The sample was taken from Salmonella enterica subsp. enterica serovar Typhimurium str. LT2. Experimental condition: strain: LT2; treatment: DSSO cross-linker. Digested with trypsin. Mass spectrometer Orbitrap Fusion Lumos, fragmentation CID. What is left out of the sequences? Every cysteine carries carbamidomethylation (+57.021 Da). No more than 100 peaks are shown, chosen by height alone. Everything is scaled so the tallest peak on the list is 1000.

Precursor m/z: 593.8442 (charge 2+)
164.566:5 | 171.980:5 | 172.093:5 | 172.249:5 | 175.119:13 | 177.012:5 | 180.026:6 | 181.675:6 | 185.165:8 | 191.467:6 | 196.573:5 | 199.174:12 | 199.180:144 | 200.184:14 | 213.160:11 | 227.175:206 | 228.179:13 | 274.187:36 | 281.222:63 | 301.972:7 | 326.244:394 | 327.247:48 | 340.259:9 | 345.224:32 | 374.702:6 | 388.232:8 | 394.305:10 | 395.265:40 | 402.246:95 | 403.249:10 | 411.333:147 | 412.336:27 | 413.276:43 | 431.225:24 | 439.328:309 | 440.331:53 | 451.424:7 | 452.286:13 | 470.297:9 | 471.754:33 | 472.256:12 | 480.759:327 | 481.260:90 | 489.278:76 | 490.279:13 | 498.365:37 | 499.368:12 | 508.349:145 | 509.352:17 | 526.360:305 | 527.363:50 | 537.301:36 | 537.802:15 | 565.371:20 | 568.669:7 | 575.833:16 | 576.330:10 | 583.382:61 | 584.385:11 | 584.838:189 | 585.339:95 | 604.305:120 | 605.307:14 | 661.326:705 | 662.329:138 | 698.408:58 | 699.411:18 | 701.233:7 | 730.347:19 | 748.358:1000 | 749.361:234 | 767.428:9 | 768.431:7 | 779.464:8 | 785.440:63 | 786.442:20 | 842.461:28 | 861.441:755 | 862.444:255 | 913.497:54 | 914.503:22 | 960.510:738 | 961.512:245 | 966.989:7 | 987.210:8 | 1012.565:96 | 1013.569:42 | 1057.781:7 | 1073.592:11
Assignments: 175.119 y1 +R, 274.187 y2 +V, 345.224 y3 +A, 402.246 y4 +G, 489.278 y5 +S, 604.305 y6 +D, 661.326 y7 +G, 748.358 y8 +S, 861.441 y9 +I, 431.225 y9++, 960.510 y10 +V, 480.759 y10++, 1073.592 y11 +L, 537.301 y11++, 227.175 b2 +IL, 326.244 b3 +V, 439.328 b4 +I, 526.360 b5 +S, 583.382 b6 +G, 698.408 b7 +D, 785.440 b8 +S, 842.461 b9 +G, 913.497 b10 +A, 1012.565 b11 +V, 730.347 y8-H2O, 471.754 y10-H2O++, 508.349 b5-H2O, 565.371 b6-H2O, 767.428 b8-H2O, 199.180 a2, 411.333 a4, 498.365 a5, 584.838 prec-H2O++, 185.165 int(LV-CO), 213.160 int(LV), 413.276 int(LVIS), 200.184 a2 isotope, 228.179 b2 isotope, 327.247 b3 isotope, 403.249 y4 isotope, 412.336 a4 isotope, 440.331 b4 isotope, 472.256 y10-H2O++ isotope, 481.260 y10++ isotope, 490.279 y5 isotope, 499.368 a5 isotope, 509.352 b5-H2O isotope, 527.363 b5 isotope, 537.802 y11++ isotope, 584.385 b6 isotope, 585.339 prec-H2O++ isotope, 605.307 y6 isotope, 662.329 y7 isotope, 699.411 b7 isotope, 749.361 y8 isotope, 768.431 b8-H2O isotope, 786.442 b8 isotope, 862.444 y9 isotope, 914.503 b10 isotope, 961.512 y10 isotope, 1013.569 b11 isotope
Candidate: ILVISGDSGAVR
Conf.: almost certain, 99%
Other possibilities: none found
Mods: none; Calculated monoisotopic mass: 1185.6717 Da; Error: +1.8 ppm; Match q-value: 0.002; Measured neutral mass: 1185.674 Da; Specificity: one end was not made by the enzyme; Order not shown by the fragments: none